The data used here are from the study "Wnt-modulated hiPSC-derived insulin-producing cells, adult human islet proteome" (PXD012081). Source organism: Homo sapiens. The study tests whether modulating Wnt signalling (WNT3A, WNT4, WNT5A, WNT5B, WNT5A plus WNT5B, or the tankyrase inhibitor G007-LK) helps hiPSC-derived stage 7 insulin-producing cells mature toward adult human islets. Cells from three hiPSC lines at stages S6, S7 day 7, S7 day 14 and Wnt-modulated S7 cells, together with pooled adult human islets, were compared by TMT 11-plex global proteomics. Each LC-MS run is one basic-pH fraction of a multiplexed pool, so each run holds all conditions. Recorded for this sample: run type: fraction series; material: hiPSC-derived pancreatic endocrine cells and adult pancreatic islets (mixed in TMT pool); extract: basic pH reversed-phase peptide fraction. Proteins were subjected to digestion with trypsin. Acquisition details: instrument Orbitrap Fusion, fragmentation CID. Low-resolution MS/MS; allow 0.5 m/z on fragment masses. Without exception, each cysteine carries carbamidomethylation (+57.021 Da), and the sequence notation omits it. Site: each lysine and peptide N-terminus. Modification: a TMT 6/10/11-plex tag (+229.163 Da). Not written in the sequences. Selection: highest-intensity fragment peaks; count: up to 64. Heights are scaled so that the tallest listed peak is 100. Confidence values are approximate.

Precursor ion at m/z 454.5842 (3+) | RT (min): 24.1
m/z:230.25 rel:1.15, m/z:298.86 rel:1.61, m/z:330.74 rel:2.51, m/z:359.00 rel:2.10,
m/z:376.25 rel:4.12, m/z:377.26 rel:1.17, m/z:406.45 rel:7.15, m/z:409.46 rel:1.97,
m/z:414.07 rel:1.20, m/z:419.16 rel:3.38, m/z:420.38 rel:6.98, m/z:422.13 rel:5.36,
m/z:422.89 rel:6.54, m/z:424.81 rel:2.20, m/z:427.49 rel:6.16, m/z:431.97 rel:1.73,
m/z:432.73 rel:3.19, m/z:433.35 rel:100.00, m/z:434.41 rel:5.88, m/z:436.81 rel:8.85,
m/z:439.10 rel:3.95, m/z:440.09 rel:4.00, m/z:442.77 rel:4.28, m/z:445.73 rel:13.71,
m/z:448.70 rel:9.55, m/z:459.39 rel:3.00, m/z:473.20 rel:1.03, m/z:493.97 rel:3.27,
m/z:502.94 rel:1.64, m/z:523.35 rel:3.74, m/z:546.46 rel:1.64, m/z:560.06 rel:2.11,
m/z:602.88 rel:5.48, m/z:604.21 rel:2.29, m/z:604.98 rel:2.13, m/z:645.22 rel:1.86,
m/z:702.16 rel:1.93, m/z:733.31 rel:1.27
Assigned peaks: y1 +K 376.25, y2 +M(+15.99) 523.35, b5²⁺ 420.38, b6²⁺ +M(+15.99) 493.97, precursor-H2O³⁺ 448.70, y1 13C 377.26
Proposed peptides:
  TWQGHM(+15.99)K (confidence 0.90)
Mods: oxidation on M6
Calculated monoisotopic mass: 1360.7327 Da
Error: -1.4 ppm
Backbone bonds with an ion: 2 of 6
Protein match: YLP motif-containing protein 1 (YLPM1, P49750)
Location: 484-490
Neutral mass: 1360.731 Da
Order not fixed by the main ion series: T1-H5